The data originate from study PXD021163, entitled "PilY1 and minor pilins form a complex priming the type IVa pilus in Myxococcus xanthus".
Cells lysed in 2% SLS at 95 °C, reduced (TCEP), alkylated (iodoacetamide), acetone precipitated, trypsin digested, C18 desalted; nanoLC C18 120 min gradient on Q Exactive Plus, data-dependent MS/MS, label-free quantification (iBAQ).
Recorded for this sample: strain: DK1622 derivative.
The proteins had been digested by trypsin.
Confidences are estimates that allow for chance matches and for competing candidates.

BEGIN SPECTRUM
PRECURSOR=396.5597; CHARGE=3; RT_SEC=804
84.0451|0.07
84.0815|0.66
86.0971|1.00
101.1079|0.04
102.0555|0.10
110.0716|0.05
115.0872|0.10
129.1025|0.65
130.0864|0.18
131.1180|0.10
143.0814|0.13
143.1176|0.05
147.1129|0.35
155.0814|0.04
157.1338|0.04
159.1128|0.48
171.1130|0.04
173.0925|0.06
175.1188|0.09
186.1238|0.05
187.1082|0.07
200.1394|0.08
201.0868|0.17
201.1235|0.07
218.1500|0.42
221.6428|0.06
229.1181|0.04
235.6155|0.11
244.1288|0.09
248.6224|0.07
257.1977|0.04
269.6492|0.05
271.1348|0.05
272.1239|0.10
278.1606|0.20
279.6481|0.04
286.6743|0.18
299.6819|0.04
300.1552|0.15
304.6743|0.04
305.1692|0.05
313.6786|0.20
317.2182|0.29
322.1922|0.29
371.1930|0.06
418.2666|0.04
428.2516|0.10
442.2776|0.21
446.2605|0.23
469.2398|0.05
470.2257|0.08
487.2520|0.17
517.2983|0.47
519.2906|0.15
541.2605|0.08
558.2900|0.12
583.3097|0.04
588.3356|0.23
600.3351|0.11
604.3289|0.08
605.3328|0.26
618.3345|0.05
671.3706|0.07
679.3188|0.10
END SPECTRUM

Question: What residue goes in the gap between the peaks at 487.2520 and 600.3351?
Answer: They sit 113.0831 apart, and that matches leucine or isoleucine (L/I) (residue mass 113.0841).

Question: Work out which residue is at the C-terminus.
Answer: K, lysine.

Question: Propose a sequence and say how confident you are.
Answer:
1) KKDDLAAEVAK [0.99]

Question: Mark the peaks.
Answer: {"imm(E-H2O)": 84.05, "imm(K-NH3)": 84.08, "imm(L/I)": 86.10, "a1": 101.11, "imm(E)": 102.06, "int. AA-CO": 115.09, "b2^2": 129.10, "y1-NH3": 130.09, "int. AA": 143.08, "int. VA-CO": 143.12, "y1": 147.11, "y3^2": 159.11, "int. VA": 171.11, "int. AE-CO": 173.09, "y2-H2O": 200.14, "int. AE": 201.09, "y2-NH3": 201.12, "y2": 218.15, "int. DL": 229.12, "b4-NH3^2": 235.62, "b4^2": 244.13, "b2": 257.20, "int. AAE": 272.12, "int. DLA": 300.16, "y3": 317.22, "int. DLAA": 371.19, "y4-H2O": 428.25, "y4": 446.26, "b4-H2O": 469.24, "b4-NH3": 470.23, "b4": 487.25, "y5": 517.30, "b5-NH3": 583.31, "y6": 588.34, "b5": 600.34, "b6": 671.37}